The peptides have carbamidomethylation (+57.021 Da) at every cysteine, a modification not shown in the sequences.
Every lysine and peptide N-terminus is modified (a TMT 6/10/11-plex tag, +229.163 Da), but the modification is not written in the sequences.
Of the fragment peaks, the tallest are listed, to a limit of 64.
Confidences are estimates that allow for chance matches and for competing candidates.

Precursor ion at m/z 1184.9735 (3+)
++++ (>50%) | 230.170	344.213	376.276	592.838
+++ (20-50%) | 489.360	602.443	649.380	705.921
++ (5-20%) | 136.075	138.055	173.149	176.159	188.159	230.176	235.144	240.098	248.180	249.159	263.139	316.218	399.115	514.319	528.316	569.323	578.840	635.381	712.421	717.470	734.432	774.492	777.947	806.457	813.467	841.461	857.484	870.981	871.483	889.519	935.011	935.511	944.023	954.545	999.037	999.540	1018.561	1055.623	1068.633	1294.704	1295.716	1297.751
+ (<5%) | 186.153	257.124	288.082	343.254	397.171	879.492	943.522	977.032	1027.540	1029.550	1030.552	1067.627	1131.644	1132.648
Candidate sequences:
1. NPQKEEIIGSGEQQYVYIEDGDLIK (confidence 0.99)
Error: +0.5 ppm
Share of listed intensity explained: 79%
Backbone bonds with an ion: 21 of 24
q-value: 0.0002
Protein match: Endoribonuclease LACTB2 (Lactb2, Q561R9)
Precursor neutral mass: 3551.899 Da
Marked peaks: 136.075 (immonium Y), 230.170 (whole tag), 235.144 (int. YV-CO), 257.124 (int. QQ), 263.139 (int. YV), 288.082 (int. DGD), 316.218 (a_1), 344.213 (b_1), 376.276 (y_1), 489.360 (y_2), 528.316 (b_5++), 569.323 (b_3), 592.838 (b_6++), 602.443 (y_3), 649.380 (b_7++), 705.921 (b_8++), 712.421 (int. PQKE), 717.470 (y_4), 734.432 (b_9++), 774.492 (y_5), 777.947 (b_10++), 806.457 (b_11++), 841.461 (int. PQKEE), 870.981 (b_12++), 871.483 (b_12++ 13C), 889.519 (y_6), 935.011 (b_13++), 935.511 (b_13++ 13C), 954.545 (int. PQKEEI), 999.037 (b_14++), 999.540 (b_14++ 13C), 1018.561 (y_7), 1055.623 (b_5), 1131.644 (y_8), 1132.648 (y_8 13C), 1294.704 (y_9), 1295.716 (y_9 13C), 1297.751 (b_7)

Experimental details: organism=Rattus norvegicus. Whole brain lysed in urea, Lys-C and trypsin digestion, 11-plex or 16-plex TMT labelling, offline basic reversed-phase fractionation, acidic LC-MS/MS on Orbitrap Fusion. Sample details: material: whole brain. The digestion used trypsin. Instrument and fragmentation method: Orbitrap Fusion, HCD.